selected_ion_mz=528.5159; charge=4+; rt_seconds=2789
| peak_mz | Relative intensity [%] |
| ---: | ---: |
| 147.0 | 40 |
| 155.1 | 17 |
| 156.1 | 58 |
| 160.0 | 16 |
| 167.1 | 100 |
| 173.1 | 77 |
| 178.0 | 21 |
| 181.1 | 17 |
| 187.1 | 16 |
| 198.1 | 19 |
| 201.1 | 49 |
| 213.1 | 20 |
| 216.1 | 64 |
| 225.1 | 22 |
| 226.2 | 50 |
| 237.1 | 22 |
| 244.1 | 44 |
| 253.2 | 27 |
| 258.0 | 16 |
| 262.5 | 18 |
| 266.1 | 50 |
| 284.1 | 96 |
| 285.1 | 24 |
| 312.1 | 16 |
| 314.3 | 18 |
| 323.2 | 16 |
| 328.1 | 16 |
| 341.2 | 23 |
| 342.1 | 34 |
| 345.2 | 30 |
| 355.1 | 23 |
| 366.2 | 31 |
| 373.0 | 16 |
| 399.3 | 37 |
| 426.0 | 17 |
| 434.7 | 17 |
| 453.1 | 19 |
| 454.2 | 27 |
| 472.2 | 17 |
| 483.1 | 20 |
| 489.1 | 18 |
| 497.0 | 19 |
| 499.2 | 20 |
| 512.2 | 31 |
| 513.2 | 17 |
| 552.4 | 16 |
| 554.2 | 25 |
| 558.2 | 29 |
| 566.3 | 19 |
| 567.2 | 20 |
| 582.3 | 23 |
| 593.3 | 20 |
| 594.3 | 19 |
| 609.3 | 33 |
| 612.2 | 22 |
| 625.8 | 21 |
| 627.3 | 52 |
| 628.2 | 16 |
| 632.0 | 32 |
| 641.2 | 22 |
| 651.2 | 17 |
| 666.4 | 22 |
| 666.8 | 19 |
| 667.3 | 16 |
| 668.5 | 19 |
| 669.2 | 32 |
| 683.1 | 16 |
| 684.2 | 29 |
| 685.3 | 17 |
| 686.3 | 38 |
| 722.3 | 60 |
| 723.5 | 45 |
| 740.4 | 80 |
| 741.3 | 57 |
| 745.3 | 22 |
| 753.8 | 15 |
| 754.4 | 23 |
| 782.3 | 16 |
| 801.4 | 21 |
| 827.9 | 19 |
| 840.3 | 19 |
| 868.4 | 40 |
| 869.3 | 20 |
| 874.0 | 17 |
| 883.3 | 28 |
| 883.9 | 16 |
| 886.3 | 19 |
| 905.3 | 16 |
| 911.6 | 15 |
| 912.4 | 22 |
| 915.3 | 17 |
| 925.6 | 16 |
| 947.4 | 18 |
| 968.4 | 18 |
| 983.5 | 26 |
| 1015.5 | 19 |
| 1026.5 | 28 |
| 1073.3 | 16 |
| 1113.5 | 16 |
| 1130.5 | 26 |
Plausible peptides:
1) LSQEFH(cam)SLEDKLDLDHK [very weak]
2) LSQEFHSLE(cam)DKLDLDHK [very weak]
3) LSQEFHSLED(cam)KLDLDHK [very weak]
Observed mass: 2110.034 Da
Fragment matches for the leading candidate:
| m/z | ion |
|---|---|
| 147.0 | y1 |
| 173.1 | a2 |
| 201.1 | b2 |
| 266.1 | y2-H2O |
| 284.1 | y2 |
| 399.3 | y3 |
| 512.2 | y4 |
| 627.3 | y5 |
| 628.2 | y5 13C |
| 686.3 | b11^2+ |
| 740.4 | y6 |
| 753.8 | y12^2+ |
| 782.3 | b6-NH3 |
| 868.4 | y7 |
| 869.3 | y7 13C |
| 886.3 | b7 |
| 983.5 | y8 |

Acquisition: Proteins were digested with trypsin. Fragmentation was done with HCD. Fragment masses are of low resolution, good to about 0.5 m/z.